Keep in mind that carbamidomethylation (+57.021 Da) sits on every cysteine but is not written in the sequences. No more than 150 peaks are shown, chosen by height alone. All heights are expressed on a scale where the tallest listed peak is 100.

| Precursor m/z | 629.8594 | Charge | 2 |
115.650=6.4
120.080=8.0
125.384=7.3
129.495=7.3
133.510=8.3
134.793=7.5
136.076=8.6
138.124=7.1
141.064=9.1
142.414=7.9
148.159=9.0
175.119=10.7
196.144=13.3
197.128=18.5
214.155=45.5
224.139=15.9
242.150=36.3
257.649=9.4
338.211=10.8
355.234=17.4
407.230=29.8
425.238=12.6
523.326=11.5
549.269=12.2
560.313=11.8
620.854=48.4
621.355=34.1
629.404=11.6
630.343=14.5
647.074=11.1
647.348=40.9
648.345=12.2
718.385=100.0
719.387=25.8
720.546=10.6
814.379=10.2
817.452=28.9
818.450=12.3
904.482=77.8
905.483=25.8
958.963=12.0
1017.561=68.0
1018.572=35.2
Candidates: {"QLLSVASSGLQR": "99%"}
Modifications: none
Elemental formula: C53H95N17O18
Explained intensity: 73%
Cleavages seen: 7 of 11
Observed mass: 1257.704 Da
Residues the ladder does not order: Q1-L2, S8-Q11
Interpreted peaks: 175.119 = y1 | 214.155 = a2 | 224.139 = b2-H2O | 242.150 = b2 | 338.211 = b3-NH3 | 355.234 = b3 | 425.238 = b4-NH3 | 523.326 = b5-H2O | 560.313 = y5 | 620.854 = parent-H2O^2+ | 621.355 = parent-H2O^2+ iso1 | 647.348 = y6 | 718.385 = y7 | 719.387 = y7 iso1 | 817.452 = y8 | 818.450 = y8 iso1 | 904.482 = y9 | 905.483 = y9 iso1 | 1017.561 = y10 | 1018.572 = y10 iso1

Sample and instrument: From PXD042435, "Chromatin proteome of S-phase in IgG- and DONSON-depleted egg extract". The sample material stems from Xenopus laevis. Experimental condition: material: egg extract replicating chromatin; fraction: band 07. Digestion was done with trypsin. Measurements were performed with Orbitrap Fusion Lumos as the instrument.